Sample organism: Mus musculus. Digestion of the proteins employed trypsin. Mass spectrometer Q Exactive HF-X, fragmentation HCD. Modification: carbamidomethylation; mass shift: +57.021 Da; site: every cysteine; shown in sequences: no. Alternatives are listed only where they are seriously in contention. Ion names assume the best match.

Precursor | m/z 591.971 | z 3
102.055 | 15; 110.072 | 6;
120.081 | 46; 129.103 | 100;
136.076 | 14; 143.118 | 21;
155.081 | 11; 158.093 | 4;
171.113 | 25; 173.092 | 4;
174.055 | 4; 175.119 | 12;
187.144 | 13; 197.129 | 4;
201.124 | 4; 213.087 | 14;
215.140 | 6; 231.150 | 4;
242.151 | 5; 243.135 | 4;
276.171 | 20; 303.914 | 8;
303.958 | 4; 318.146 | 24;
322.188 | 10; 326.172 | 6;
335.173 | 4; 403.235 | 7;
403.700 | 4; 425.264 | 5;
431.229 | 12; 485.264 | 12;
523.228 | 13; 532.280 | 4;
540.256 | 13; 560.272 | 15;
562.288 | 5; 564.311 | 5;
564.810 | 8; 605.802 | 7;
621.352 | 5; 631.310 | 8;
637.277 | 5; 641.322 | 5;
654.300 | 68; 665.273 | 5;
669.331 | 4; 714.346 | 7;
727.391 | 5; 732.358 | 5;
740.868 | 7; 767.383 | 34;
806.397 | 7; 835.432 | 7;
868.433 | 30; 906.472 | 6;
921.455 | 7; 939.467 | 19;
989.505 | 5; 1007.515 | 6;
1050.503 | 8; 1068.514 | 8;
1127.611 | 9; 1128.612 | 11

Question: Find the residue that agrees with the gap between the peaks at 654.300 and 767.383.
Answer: Gap of 113.083 observed, consistent with residue mass 113.084 for leucine or isoleucine (L/I).

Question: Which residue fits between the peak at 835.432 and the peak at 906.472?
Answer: For a gap of 71.040, the match is alanine (A), with residue mass 71.037.

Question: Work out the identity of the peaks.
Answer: 175.12 y1, 322.19 y2, 540.26 y3, 654.30 y4, 767.38 y5, 868.43 y6, 939.47 y7, 1068.51 y8, 276.17 b2, 835.43 b7, 906.47 b8, 1007.52 b9, 158.09 y1-17, 523.23 y3-17, 637.28 y4-17, 921.46 y7-18, 1050.50 y8-18, 740.87 y12-18^2, 989.51 b9-18, 155.08 internal PG, 173.09 internal AT, 187.14 internal TL-28, 197.13 internal TL-18, 215.14 internal TL, 243.14 internal LE, 318.15 internal PGY, 431.23 internal PGYL, 560.27 internal PGYLE, 631.31 internal PGYLEA, 102.06 E immonium, 120.08 F immonium, 136.08 Y immonium

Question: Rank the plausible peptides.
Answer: FKPGYLEATLNW[Dioxidation]FR, probability 90%

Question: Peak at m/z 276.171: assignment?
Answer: It is b2 at m/z 276.171: the first 2 residues (FK), charge 1+.

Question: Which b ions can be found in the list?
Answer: b2, b7, b8 and b9.

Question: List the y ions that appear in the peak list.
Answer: y1, y2, y3, y4, y5, y6, y7 and y8.

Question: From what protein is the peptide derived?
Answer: Inorganic pyrophosphatase 2, mitochondrial (Ppa2, Q91VM9), residues 221 to 234.